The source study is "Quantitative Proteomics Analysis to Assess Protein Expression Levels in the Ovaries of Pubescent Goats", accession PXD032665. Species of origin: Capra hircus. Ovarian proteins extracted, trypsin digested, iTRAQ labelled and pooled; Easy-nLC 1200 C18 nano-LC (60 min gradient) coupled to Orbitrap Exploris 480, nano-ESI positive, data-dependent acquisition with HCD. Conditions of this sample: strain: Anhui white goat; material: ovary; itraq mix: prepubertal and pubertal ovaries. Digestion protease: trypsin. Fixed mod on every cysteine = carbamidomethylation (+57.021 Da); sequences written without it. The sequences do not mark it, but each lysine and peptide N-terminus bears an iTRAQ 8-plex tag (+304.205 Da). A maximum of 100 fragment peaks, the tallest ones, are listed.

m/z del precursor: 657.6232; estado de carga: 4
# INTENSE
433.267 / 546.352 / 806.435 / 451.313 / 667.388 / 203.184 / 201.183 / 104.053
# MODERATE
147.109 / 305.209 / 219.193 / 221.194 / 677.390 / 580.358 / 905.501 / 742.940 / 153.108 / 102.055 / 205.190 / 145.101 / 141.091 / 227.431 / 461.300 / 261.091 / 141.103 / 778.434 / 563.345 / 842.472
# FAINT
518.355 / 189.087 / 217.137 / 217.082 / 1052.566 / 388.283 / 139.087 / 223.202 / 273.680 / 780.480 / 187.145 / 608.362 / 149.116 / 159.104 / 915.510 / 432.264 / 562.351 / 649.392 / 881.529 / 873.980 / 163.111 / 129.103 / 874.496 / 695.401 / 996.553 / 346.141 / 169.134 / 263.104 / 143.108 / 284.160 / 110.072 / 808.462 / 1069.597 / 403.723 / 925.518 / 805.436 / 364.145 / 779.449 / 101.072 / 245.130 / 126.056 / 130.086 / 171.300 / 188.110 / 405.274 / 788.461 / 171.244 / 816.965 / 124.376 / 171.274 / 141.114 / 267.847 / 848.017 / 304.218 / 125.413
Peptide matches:
#1 QLMEVFKFDTISEK (confidence 99%)
Theoretical neutral mass: 2626.4808 Da | Observed mass: 2626.464 Da | Order not fixed by the main ion series: none
What each peak is:
* 451.313 = y1
* 580.358 = y2
* 667.388 = y3
* 780.480 = y4
* 881.529 = y5
* 996.553 = y6
* 788.461 = y8++
* 433.267 = b1
* 546.352 = b2
* 677.390 = b3
* 806.435 = b4
* 905.501 = b5
* 1052.566 = b6
* 742.940 = b7++
* 873.980 = b9++
* 562.351 = y2-H2O
* 432.264 = y5-H2O++
* 779.449 = y8-H2O++
* 915.510 = b10-H2O++
* 405.274 = a1
* 518.355 = a2
* 649.392 = a3
* 778.434 = a4
* 189.087 = internal-DT-CO
* 217.082 = internal-DT
* 217.137 = internal-LM-CO
* 245.130 = internal-LM
* 261.091 = internal-ME
* 364.145 = internal-FDT
* 695.401 = internal-KFD
* 101.072 = Imm-Q
* 102.055 = Imm-E
* 104.053 = Imm-M
* 305.209 = intact tag